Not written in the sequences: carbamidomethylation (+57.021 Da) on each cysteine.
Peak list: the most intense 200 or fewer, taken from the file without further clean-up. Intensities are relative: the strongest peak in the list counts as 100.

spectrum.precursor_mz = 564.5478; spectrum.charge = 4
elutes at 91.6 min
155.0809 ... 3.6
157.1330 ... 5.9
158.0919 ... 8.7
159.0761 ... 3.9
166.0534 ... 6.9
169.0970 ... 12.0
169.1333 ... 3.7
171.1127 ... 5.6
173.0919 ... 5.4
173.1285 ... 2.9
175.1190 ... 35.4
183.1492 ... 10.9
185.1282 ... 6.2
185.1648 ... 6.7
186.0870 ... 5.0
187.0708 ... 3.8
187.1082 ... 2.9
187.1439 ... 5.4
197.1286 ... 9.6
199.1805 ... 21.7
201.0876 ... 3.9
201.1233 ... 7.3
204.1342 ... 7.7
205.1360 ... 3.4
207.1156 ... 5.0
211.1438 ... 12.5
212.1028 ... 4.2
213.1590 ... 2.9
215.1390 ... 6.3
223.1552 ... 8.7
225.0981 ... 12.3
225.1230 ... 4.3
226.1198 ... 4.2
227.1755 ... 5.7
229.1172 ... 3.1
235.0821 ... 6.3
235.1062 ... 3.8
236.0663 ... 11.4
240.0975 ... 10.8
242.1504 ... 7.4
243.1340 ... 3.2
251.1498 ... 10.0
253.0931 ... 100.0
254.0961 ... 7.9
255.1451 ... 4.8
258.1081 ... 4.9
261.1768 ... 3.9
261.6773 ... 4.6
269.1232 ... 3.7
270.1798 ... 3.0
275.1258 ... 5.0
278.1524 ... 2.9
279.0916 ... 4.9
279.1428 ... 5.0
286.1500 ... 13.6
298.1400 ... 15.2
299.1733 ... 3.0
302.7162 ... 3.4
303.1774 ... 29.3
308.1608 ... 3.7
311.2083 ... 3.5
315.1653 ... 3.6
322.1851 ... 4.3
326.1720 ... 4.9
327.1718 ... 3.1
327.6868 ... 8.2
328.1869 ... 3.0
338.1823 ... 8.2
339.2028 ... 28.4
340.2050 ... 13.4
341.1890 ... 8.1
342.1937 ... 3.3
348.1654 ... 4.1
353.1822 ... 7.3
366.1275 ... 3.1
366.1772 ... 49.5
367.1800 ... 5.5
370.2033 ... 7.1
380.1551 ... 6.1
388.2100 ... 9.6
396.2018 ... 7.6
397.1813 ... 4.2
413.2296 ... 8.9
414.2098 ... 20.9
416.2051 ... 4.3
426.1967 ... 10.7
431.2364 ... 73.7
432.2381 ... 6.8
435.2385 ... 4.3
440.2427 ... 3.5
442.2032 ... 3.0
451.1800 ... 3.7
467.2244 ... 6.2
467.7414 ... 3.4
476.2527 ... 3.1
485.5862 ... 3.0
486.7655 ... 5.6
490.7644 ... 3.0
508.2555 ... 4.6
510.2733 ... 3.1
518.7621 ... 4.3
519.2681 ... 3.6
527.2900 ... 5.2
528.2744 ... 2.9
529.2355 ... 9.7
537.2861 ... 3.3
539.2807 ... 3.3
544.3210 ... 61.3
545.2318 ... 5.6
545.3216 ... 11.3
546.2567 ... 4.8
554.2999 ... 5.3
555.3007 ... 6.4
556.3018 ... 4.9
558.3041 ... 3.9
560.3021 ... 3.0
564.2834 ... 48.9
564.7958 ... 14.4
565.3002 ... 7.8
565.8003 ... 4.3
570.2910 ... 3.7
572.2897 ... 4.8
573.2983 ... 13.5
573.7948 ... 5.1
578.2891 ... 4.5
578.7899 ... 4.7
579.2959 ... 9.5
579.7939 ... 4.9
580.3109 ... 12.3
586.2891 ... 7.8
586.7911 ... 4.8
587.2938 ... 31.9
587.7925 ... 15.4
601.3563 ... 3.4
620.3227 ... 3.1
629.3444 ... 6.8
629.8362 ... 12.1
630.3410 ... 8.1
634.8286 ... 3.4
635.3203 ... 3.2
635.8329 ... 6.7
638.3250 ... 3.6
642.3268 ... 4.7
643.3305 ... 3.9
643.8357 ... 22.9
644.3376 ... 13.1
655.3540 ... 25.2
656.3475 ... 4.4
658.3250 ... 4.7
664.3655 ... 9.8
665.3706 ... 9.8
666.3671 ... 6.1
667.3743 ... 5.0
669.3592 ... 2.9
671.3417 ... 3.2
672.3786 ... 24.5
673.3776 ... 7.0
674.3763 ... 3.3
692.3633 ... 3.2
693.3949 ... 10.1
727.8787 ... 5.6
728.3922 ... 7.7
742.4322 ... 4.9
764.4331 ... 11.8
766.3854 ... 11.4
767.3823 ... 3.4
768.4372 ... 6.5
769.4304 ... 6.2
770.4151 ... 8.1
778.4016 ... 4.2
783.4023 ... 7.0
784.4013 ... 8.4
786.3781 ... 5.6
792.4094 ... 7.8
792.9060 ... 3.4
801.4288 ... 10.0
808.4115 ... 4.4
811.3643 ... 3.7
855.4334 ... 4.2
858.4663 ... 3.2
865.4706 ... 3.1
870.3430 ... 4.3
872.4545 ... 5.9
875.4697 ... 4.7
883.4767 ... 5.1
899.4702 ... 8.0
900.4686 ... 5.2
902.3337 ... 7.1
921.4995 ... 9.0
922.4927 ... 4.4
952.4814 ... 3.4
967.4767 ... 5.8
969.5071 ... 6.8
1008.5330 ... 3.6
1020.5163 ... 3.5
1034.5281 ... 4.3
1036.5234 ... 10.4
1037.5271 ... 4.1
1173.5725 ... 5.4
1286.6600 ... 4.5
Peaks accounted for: 175.1190 [y1], 303.1774 [y2], 431.2364 [y3], 544.3210 [y4], 672.3786 [y5], 801.4288 [y6], 872.4545 [y7], 969.5071 [y8], 253.0931 [b2], 366.1772 [b3], 529.2355 [b4], 642.3268 [b5], 883.4767 [b7], 1036.5234 [b8], 518.7621 [b8^2], 1173.5725 [b9], 587.2938 [b9^2], 1286.6600 [b10], 643.8357 [b10^2], 692.3633 [b11^2], 727.8787 [b12^2], 485.5862 [b12^3], 792.4094 [b13^2], 158.0919 [y1-17], 286.1500 [y2-17], 414.2098 [y3-17], 527.2900 [y4-17], 655.3540 [y5-17], 783.4023 [y6-18], 784.4013 [y6-17], 855.4334 [y7-17], 952.4814 [y8-17], 476.2527 [y8-18^2], 235.0821 [b2-18], 348.1654 [b3-18], 578.2891 [b9-18^2], 634.8286 [b10-18^2], 635.3203 [b10-17^2], 225.0981 [a2], 338.1823 [a3], 1008.5330 [a8], 169.0970 [int(PA)], 173.0919 [int(AE-28)], 183.1492 [int(LP-28)], 201.0876 [int(AE)], 211.1438 [int(LP)], 223.1552 [int(HI-28)], 240.0975 [int(EQ-18)], 242.1504 [int(LQ)], 251.1498 [int(HI)], 258.1081 [int(EQ)], 298.1400 [int(PAE)], 426.1967 [int(PAEQ)], 539.2807 [int(PAEQL)], 254.0961 [b2 iso1], 367.1800 [b3 iso1], 432.2381 [y3 iso1], 519.2681 [b8^2 iso1], 545.3216 [y4 iso1], 578.7899 [b9-18^2 iso1], 587.7925 [b9^2 iso1], 643.3305 [b5 iso1], 644.3376 [b10^2 iso1], 673.3776 [y5 iso1], 674.3763 [y5 iso2], 792.9060 [b13^2 iso1], 1037.5271 [b8 iso1]
Candidate peptides:
* DHIYLQLH[Oxidation]HLPAEQLQQR (toss-up)
* DHIYLQLHH[Oxidation]LPAEQLQQR (long shot)
Neutral mass: 2254.162 Da

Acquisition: The study covers Caenorhabditis elegans and Homo sapiens. Cleavage enzyme: trypsin. Instrument: Q Exactive HF; fragmentation: HCD.